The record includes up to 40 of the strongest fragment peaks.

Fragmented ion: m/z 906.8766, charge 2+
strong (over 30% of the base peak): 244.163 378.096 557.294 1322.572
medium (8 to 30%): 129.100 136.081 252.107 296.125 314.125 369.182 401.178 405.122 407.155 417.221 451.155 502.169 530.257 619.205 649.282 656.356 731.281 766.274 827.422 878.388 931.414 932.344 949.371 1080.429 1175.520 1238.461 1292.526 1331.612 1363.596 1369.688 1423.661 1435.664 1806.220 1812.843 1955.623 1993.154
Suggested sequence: DDM(ox)IFEDCGDVPSEPK
Match confidence: highly likely
Molecular formula: C75H113N17O31S2
Precursor error: +8.6 ppm
Precursor neutral mass: 1811.739 Da
Order not fixed by the main ion series: D1-M3, E6-D7, C8-D10, P12-E14, P15-K16
Identified fragments:
  244.163 y(2)
  557.294 y(5)
  656.356 y(6)
  931.414 y(9)
  1175.520 y(11)
  1322.572 y(12)
  1435.664 y(13)
  378.096 b(3)
  129.100 y(1)-18
  1238.461 b(11)-18
  369.182 int. GDVP

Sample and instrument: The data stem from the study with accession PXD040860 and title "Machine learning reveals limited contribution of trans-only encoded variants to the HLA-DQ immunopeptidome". Organism(s): Homo sapiens. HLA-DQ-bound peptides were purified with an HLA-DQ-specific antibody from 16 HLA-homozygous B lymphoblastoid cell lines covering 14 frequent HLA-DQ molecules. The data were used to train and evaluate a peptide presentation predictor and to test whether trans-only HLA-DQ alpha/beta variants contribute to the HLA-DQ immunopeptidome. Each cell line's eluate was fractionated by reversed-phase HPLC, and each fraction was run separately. Sample details: run type: fraction series; strain: IHW09063; material: HLA-homozygous B lymphoblastoid cells; medium: RPMI with 15% fetal bovine serum and sodium pyruvate; extract: HLA-DQ-bound peptides (SPVL3 antibody affinity eluate); fraction: RP-HPLC fraction 21. The peptides were analyzed without enzymatic digestion. Mass spectrometer: TripleTOF 5600.